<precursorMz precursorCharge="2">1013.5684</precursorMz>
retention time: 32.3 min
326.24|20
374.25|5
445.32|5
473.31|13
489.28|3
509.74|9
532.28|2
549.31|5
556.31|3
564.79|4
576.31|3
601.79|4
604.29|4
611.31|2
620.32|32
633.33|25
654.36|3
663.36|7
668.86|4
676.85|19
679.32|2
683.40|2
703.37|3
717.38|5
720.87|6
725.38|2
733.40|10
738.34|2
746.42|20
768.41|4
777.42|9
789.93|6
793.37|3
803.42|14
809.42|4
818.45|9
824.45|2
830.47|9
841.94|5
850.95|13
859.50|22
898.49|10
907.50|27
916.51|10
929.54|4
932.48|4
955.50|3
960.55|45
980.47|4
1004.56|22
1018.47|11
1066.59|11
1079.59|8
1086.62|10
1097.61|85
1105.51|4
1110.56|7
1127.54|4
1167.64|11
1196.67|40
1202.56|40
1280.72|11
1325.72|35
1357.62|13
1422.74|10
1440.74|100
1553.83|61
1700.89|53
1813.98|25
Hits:
- VILFIDEVHTLIGSGTVGR 99%
Molecular formula: C92H152N24O27; Calculated monoisotopic mass: 2025.1259 Da; Mass error: -1.8 ppm; Bond coverage: 13 of 18; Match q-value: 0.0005; Precursor neutral mass: 2025.122 Da; Residues whose order the peaks leave open: V1-I2, G15-R19
Fragment assignments:
ILF internal: 374.25
b4: 473.31
y5: 489.28
y11^2+: 549.31
y6: 576.31
y7: 633.33
y13^2+: 663.36
y14^2+: 720.87
y8: 746.42
y15-18^2+: 768.41
y15^2+: 777.42
b7: 830.47
y16-18^2+: 841.94
y16^2+: 850.95
y9: 859.50
y17-18^2+: 898.49
y17^2+: 907.50
b8: 929.54
y10: 960.55
precursor-18^2+: 1004.56
b9: 1066.59
y11-18: 1079.59
y11: 1097.61
b10: 1167.64
y12: 1196.67
b11: 1280.72
y13: 1325.72
y14-18: 1422.74
y14: 1440.74
y15: 1553.83
y16: 1700.89
y17: 1813.98

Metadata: The material is from Arabidopsis thaliana. Experimental condition: material: rosette leaf, StrepTactin affinity eluate. The sample was digested using trypsin. Spectra from Q Exactive.